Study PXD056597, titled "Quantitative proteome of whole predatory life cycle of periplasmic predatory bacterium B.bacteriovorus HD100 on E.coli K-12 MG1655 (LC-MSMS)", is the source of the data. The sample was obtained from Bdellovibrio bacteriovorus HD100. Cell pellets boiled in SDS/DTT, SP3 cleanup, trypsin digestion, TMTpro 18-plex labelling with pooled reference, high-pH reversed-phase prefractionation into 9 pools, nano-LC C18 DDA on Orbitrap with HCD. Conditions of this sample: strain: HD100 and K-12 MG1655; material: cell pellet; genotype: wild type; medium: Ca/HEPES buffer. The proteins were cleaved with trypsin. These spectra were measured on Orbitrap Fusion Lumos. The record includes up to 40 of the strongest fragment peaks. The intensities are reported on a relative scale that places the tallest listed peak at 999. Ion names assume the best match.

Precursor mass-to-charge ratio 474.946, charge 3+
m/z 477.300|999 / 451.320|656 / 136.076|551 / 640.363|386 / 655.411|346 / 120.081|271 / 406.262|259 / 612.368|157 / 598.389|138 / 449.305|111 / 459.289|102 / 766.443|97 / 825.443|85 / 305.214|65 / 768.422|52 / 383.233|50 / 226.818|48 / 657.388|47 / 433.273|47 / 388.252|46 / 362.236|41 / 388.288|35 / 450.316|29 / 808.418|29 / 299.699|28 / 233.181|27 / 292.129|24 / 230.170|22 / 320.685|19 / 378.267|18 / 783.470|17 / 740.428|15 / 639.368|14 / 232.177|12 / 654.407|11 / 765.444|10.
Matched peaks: {"y1+": 451.320, "y2+": 598.389, "y2++": 299.699, "y3+": 655.411, "y4+": 783.470, "b1+": 406.262, "b2+": 477.300, "b3+": 640.363, "b4+": 768.422, "b5+": 825.443, "y4-NH3+": 766.443, "b2-H2O+": 459.289, "b5-NH3+": 808.418, "a1+": 378.267, "a2+": 449.305, "a3+": 612.368, "a4+": 740.428, "internal-YQ": 292.129, "F immonium": 120.081, "Y immonium": 136.076, "tag ion": 305.214}
Sequences that fit:
1) (tmtpro)-TAYQGFK(tmtpro)	high, 99%
Mods: a TMTpro tag on the N-terminus and a TMTpro tag on K7; Formula: C54[13C]14H105N11[15N]4O17; Calculated mass: 1421.8164 Da; Backbone bonds with an ion: 6 of 6; From protein: Putative arginase (Bd0356, Q6MQV0); Protein positions: 185-191; Measured neutral mass: 1421.816 Da; Order not fixed by the main ion series: none